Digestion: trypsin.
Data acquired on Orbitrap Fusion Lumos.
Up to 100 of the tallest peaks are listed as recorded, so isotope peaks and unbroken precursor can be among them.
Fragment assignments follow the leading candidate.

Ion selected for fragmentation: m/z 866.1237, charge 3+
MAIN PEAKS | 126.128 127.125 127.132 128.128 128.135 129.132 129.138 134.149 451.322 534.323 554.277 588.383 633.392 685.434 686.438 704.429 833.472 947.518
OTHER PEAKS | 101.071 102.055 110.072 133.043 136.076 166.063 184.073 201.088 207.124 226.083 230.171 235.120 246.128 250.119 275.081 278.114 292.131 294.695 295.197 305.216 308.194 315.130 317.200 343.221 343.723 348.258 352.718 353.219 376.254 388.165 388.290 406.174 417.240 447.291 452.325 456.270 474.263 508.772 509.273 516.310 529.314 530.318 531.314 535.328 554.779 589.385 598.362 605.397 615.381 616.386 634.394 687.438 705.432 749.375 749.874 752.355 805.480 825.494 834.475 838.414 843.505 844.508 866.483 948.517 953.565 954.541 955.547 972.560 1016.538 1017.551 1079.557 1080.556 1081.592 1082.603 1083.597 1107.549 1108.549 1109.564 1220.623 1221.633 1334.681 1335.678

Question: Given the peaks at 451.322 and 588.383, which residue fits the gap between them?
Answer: Spacing 137.061 -> histidine (H), residue mass 137.059.

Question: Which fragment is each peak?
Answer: 451.322 y1 | 588.383 y2 | 294.695 y2^2+ | 685.434 y3 | 343.221 y3^2+ | 843.505 y5 | 376.254 b1 | 447.291 b2 | 534.323 b3 | 633.392 b4 | 704.429 b5 | 833.472 b6 | 947.518 b7 | 1107.549 b8 | 1220.623 b9 | 1334.681 b10 | 825.494 y5-H2O | 954.541 y6-NH3 | 1082.603 y7-NH3 | 516.310 b3-H2O | 615.381 b4-H2O | 348.258 a1 | 605.397 a4 | 805.480 a6 | 1079.557 a8 | 201.088 int(AE) | 207.124 int(PH-CO) | 235.120 int(PH) | 250.119 int(NY-CO) | 275.081 int(NC(cam)) | 278.114 int(NY) | 292.131 int(YQ) | 315.130 int(AEN) | 388.165 int(NC(cam)I) | 406.174 int(NYQ) | 101.071 immonium Q | 102.055 immonium E | 110.072 immonium H | 133.043 immonium C(cam) | 136.076 immonium Y | 305.216 cleaved tag | 126.128 reporter ion | 127.125 reporter ion | 127.132 reporter ion | 128.128 reporter ion | 128.135 reporter ion | 129.132 reporter ion | 129.138 reporter ion | 134.149 reporter ion | 295.197 y2^2+ 13C | 343.723 y3^2+ 13C | 452.325 y1 13C | 535.328 b3 13C | 589.385 y2 13C | 616.386 b4-H2O 13C | 634.394 b4 13C | 686.438 y3 13C | 687.438 y3 13C2 | 705.432 b5 13C | 834.475 b6 13C | 844.508 y5 13C | 948.517 b7 13C | 955.547 y6-NH3 13C | 1080.556 a8 13C | 1108.549 b8 13C | 1221.633 b9 13C | 1335.678 b10 13C

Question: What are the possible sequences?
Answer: (tmtpro)-AASVAENC(cam)INYQQGTPHK(tmtpro) (0.99)